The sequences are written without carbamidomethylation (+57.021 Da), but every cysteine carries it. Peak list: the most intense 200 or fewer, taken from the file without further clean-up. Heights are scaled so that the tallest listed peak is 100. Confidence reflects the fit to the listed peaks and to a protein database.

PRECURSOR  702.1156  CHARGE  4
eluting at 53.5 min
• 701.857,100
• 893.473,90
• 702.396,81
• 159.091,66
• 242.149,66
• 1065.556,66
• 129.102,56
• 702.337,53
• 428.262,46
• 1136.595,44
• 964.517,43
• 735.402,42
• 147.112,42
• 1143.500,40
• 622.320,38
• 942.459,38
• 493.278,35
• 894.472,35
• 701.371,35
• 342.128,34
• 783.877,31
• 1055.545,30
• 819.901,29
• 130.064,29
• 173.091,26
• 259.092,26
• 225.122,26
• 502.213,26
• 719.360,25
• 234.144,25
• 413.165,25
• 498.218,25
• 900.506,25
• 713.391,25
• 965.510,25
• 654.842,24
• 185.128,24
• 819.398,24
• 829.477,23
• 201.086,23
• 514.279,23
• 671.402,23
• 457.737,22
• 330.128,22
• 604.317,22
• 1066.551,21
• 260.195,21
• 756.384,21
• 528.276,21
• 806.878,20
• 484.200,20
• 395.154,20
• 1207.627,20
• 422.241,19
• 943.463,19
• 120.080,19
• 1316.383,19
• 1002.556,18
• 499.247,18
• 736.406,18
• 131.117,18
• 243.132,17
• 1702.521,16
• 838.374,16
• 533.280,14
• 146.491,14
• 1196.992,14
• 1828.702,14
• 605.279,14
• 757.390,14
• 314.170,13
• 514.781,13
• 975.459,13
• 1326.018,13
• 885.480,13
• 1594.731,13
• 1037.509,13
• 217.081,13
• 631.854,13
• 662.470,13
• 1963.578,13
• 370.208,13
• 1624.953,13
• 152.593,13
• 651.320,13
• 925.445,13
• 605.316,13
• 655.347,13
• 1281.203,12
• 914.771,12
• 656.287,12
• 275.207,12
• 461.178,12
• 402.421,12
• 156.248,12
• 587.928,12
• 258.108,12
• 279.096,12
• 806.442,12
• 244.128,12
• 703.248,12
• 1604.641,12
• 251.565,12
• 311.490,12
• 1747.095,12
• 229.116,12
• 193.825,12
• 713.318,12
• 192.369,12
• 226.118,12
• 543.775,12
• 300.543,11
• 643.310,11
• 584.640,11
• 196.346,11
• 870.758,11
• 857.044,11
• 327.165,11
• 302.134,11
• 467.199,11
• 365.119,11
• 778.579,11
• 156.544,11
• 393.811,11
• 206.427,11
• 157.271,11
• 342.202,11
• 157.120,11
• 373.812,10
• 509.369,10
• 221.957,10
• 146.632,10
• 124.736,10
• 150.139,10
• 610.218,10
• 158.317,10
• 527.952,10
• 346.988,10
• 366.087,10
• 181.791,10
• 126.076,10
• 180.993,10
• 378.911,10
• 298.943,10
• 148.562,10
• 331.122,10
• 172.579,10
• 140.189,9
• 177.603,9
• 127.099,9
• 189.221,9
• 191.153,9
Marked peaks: 147.112: y1 +K | 275.207: y2 +K | 422.241: y3 +M(ox) | 493.278: y4 +A | 622.320: y5 +E | 735.402: y6 +I | 806.442: y7 +A | 893.473: y8 +S | 964.517: y9 +A | 1065.556: y10 +T | 533.280: y10++ | 1136.595: y11 +A | 1207.627: y12 +A | 604.317: y12++ | 654.842: y13++ +T | 719.360: y14++ +E | 783.877: y15++ +E | 819.398: y16++ +A | 242.149: b2 +LQ | 370.208: b3 +Q | 499.247: b4 +E | 756.384: b6 +KE | 942.459: b7 +W | 1055.545: b8 +L | 528.276: b8++ | 129.102: y1-H2O | 671.402: y6-CH4SO | 829.477: y8-CH4SO | 900.506: y9-CH4SO | 225.122: b2-NH3 | 925.445: b7-NH3 | 173.091: int. TA | 185.128: int. LA | 201.086: int. AE | 226.118: int. TAA-H2O | 243.132: int. IE | 244.128: int. TAA | 258.108: int. QE | 259.092: int. EE | 302.134: int. ETA | 314.170: int. LAE | 330.128: int. AEE | 159.091: imm W | 655.347: y13++ 13C | 736.406: y6 13C | 757.390: b6 13C | 819.901: y16++ 13C | 894.472: y8 13C | 943.463: b7 13C | 1066.551: y10 13C
Peptide candidates:
#1 LQQEKEWLLAEETAATASAIEAM(ox)KK (99%)
Formula: C122H201N31O42S
Calculated mass: 2804.4266 Da
Bond coverage: 22 of 24
Protein: TRIO and F-actin-binding protein (TRIOBP, Q9H2D6)
Residues whose order the peaks leave open: L1-Q2, K5-E6

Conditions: This sample is of Homo sapiens origin. Experimental condition: clinical group: histologically normal; time: fetal; material: testis; extract: basic reversed-phase peptide fractionation; method: basic reversed-phase fractionation, LTQ Orbitrap Elite; fraction: 08. The proteins had been digested by trypsin. The experiment used HCD for fragmentation.